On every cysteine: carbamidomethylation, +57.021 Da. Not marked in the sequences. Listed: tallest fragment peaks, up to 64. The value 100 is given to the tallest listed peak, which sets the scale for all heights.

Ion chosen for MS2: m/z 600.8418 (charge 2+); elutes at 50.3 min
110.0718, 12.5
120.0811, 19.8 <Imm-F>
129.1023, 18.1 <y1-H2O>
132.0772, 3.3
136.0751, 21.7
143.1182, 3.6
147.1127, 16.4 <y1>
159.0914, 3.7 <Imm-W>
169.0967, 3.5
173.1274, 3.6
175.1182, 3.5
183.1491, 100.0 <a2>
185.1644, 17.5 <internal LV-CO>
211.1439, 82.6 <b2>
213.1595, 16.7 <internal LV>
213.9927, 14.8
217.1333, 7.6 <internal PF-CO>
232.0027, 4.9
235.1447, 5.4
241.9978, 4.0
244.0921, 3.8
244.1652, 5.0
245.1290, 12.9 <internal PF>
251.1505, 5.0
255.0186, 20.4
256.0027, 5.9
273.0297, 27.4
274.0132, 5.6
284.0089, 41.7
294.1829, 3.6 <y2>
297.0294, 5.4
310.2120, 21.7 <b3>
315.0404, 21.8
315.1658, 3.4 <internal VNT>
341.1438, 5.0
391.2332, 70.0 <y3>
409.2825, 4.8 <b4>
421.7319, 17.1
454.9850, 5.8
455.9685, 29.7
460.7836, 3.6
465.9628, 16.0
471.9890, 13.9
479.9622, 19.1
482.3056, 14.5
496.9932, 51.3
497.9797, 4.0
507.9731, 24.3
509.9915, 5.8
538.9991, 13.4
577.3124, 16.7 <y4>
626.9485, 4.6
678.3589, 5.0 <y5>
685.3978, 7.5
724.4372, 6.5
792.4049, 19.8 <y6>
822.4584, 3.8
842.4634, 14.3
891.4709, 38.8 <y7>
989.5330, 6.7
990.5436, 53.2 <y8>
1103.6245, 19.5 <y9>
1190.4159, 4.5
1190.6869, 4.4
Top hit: PLVVNTWPFK [99%]
Calculated mass: 1199.6703 Da
Precursor mass error: -1.0 ppm
Explained intensity: 53%
Backbone bonds with an ion: 9 of 9
Protein match: N(4)-(beta-N-acetylglucosaminyl)-L-asparaginase (AGA, P20933)
Protein positions: 28-37
Observed mass: 1199.669 Da
Residues whose order the peaks leave open: none

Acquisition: Organism: Homo sapiens. Fragmentation method: HCD.